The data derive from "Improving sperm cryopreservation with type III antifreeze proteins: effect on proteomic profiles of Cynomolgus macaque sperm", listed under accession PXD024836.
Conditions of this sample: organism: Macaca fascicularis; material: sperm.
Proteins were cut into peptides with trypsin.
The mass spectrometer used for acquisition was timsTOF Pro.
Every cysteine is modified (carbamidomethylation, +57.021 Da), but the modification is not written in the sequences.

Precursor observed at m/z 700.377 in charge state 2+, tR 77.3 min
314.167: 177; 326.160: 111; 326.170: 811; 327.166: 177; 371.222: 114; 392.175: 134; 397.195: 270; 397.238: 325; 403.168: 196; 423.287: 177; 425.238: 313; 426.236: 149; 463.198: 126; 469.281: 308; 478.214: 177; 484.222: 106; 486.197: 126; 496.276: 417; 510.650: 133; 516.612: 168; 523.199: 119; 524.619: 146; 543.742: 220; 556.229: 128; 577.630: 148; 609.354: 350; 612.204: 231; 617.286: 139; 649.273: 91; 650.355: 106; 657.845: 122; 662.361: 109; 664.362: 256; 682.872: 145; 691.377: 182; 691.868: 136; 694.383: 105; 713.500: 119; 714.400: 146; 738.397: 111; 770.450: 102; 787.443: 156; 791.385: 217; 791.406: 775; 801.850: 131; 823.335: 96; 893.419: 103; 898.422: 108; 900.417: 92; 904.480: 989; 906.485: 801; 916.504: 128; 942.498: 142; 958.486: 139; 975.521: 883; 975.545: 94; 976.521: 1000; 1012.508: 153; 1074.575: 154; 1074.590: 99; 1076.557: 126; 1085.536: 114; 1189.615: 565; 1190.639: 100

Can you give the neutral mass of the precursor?
It comes to 1398.739 Da, via (m/z − 1.00728) × 2.

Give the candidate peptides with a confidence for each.
1) PLDVAIECLTLR, confident, 99%

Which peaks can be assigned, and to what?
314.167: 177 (int AIE); 326.160: 111 (?); 326.170: 811 (b3); 327.166: 177 (?); 371.222: 114 (?); 392.175: 134 (?); 397.195: 270 (?); 397.238: 325 (?); 403.168: 196 (?); 423.287: 177 (?); 425.238: 313 (b4); 426.236: 149 (?); 463.198: 126 (?); 469.281: 308 (?); 478.214: 177 (?); 484.222: 106 (?); 486.197: 126 (?); 496.276: 417 (b5); 510.650: 133 (?); 516.612: 168 (?); 523.199: 119 (?); 524.619: 146 (?); 543.742: 220 (?); 556.229: 128 (?); 577.630: 148 (?); 609.354: 350 (b6); 612.204: 231 (?); 617.286: 139 (?); 649.273: 91 (?); 650.355: 106 (?); 657.845: 122 (?); 662.361: 109 (y5); 664.362: 256 (?); 682.872: 145 (?); 691.377: 182 (precursor-H2O++); 691.868: 136 (precursor-NH3++); 694.383: 105 (?); 713.500: 119 (?); 714.400: 146 (?); 738.397: 111 (b7); 770.450: 102 (?); 787.443: 156 (?); 791.385: 217 (?); 791.406: 775 (y6); 801.850: 131 (?); 823.335: 96 (?); 893.419: 103 (?); 898.422: 108 (b8); 900.417: 92 (?); 904.480: 989 (y7); 906.485: 801 (?); 916.504: 128 (?); 942.498: 142 (?); 958.486: 139 (y8-NH3); 975.521: 883 (y8); 975.545: 94 (?); 976.521: 1000 (y8 isotope); 1012.508: 153 (?); 1074.575: 154 (?); 1074.590: 99 (y9); 1076.557: 126 (?); 1085.536: 114 (?); 1189.615: 565 (y10); 1190.639: 100 (?)

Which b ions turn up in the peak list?
b3, b4, b5, b6, b7 and b8.

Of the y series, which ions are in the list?
y5, y6, y7, y8, y9 and y10.

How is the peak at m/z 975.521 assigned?
m/z 975.521, ion y8, the last 8 residues (AIECLTLR), charge 1+.

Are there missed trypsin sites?
Zero missed sites.